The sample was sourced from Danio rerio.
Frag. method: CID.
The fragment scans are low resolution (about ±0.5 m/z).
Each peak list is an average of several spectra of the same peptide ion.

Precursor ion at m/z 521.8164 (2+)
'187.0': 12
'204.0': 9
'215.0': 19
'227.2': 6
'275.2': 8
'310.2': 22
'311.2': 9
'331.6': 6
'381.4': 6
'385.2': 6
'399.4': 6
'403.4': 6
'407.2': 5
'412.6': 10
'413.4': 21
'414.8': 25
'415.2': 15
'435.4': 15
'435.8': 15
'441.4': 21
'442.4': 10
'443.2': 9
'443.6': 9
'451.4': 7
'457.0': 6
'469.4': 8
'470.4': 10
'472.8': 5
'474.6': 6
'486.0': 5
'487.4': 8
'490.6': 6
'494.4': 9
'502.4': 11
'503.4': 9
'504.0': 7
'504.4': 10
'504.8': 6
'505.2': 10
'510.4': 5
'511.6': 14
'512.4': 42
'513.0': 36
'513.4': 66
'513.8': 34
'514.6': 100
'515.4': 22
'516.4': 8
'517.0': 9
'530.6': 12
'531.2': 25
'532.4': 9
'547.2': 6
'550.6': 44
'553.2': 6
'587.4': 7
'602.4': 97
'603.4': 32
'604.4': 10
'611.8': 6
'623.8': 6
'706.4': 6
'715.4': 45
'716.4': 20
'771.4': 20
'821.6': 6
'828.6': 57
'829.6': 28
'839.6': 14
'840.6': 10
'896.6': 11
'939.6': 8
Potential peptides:
- ITLIAQQAGK (99%)
Modified residues: none
Molecular formula: C46H83N13O14
Monoisotopic mass: 1041.6182 Da
Order not fixed by the main ion series: I1-T2
Ion assignments: 602.4 -> y6, 828.6 -> y8, 715.4 -> y7, 512.4 -> b5, 513.0 -> prec-H2O++, 603.4 -> y6 M+1, 829.6 -> y8 M+1, 414.8 -> y8++, 531.2 -> y5, 310.2 -> b3-H2O, 413.4 -> a4, 441.4 -> b4, 716.4 -> y7 M+1, 839.6 -> b8, 896.6 -> b9, 840.6 -> b8 M+1, 494.4 -> b5-H2O, 275.2 -> y3, 403.4 -> y4, 821.6 -> b8-H2O, 385.2 -> y4-H2O